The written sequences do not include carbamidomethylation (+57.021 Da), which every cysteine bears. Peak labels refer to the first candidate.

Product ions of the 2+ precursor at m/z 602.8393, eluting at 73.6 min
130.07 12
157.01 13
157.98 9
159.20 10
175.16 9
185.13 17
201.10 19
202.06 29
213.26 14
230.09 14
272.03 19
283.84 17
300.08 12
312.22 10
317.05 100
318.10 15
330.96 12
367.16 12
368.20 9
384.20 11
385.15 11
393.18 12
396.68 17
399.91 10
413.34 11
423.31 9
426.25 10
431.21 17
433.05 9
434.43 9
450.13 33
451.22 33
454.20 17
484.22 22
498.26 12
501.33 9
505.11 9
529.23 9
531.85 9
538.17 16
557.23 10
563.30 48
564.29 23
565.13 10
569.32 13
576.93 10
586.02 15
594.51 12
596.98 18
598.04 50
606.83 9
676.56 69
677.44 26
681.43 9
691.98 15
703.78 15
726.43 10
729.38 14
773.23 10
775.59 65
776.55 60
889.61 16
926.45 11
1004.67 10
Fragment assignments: y1+ +R at 175.16, y3+ +FA at 393.18, y4+ +G at 450.13, y5+ +I at 563.30, y6+ +L at 676.56, y7+ +V at 775.59, b2+ +SN at 202.06, b3+ +D at 317.05, b5+ +IV at 529.23, y1-H2O+ at 157.01, b2-NH3+ at 185.13, b3-NH3+ at 300.08, y5+ 13C at 564.29, y6+ 13C at 677.44
Best candidate: SNDIVLIGFAR [99%]
PTMs: none | Chemical formula: C54H89N15O16 | Theoretical neutral mass: 1203.6612 Da | Share of listed intensity explained: 39% | Backbone bonds with an ion: 8 of 10 | Measured neutral mass: 1203.664 Da

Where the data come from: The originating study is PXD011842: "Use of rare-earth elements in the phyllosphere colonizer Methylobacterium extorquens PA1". Organism(s): Methylorubrum extorquens PA1. Conditions of this sample: strain: PA1; material: bacterial cells; setting: in planta (Arabidopsis thaliana phyllosphere). For digestion, trypsin was used. The measurements used Orbitrap Fusion as the mass spectrometer and HCD for fragmentation. Fragments were measured at unit resolution, so match them within 0.5 m/z.